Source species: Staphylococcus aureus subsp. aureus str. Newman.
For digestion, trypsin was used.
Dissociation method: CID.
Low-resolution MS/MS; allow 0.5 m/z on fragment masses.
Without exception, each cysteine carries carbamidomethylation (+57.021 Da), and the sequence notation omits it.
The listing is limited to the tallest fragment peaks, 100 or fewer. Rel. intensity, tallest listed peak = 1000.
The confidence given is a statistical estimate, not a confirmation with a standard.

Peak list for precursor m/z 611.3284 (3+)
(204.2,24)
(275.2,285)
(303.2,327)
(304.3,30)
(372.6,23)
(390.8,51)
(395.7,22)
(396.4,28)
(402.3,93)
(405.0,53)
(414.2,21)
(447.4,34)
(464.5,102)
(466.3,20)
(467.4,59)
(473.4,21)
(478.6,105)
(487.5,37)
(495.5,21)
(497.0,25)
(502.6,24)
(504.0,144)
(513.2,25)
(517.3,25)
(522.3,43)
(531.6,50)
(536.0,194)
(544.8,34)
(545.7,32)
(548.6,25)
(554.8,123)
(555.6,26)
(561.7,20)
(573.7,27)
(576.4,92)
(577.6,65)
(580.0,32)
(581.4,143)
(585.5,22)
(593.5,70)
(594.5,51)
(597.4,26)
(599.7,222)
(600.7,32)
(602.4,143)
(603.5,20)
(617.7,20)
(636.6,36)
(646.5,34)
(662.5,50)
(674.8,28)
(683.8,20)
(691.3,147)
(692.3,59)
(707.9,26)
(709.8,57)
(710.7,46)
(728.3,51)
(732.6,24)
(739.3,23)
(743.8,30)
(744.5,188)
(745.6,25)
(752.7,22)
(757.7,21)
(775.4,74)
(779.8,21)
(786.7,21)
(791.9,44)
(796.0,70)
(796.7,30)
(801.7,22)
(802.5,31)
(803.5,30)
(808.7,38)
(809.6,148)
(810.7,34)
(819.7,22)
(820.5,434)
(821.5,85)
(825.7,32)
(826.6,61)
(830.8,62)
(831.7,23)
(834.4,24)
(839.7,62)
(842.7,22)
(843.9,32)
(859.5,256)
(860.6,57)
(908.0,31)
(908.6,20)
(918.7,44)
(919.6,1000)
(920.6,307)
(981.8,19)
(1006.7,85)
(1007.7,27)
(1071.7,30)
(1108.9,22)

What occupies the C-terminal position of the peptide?
Lysine (K)

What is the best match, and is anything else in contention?
QLK(+8.01)PFGFFDYNALQK(+8.01)
Confidence in the match: 99%

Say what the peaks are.
y7 859.5; b9-H2O++ 536.0; y6 744.5; b7-NH3 809.6; y8++ 504.0; y5 581.4; b8-H2O++ 478.6; y8 1006.7; b7 826.6; y4 467.4; y7 isotope 860.6; b7-NH3 isotope 810.7; y3 396.4; y8 isotope 1007.7; y6 isotope 745.6

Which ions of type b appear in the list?
b7.

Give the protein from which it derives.
Capsular polysaccharide synthesis enzyme CapG (capG, A0A0H3K5M7), residues 259 to 273.

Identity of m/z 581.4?
Assignment for m/z 581.4: y5, i.e. the last 5 residues (NALQK), charge 1+.

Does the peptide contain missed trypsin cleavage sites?
No, none.